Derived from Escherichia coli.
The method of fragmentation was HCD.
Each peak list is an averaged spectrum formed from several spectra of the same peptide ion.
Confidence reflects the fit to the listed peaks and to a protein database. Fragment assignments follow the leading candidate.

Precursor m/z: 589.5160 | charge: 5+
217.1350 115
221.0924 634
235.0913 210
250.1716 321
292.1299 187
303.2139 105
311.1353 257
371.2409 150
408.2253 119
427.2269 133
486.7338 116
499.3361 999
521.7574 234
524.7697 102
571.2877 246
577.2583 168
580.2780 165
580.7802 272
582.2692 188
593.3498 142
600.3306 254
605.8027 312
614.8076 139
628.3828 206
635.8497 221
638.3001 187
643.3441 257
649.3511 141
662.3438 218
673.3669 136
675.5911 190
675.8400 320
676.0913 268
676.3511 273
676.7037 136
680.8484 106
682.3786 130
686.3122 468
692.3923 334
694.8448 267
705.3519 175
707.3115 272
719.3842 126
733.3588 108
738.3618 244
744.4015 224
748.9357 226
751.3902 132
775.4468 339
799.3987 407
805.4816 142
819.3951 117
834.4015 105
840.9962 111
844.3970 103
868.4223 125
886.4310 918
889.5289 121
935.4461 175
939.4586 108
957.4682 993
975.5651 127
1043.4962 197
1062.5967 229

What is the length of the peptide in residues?
Residue count: 26.

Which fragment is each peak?
303.2139 y2 | 499.3361 y4 | 250.1716 y4^2+ | 628.3828 y5 | 775.4468 y6 | 975.5651 y8 | 1062.5967 y9 | 600.3306 y10^2+ | 635.8497 y11^2+ | 692.3923 y12^2+ | 748.9357 y13^2+ | 805.4816 y14^2+ | 840.9962 y15^2+ | 889.5289 y16^2+ | 593.3498 y16^3+ | 427.2269 b4 | 311.1353 b3-NH3 | 834.4015 b7-H2O

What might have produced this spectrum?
{"QAQVVM[+15.9949]H[+42.0106]DQAPALIIAHSTVFEPVRK": 0.99}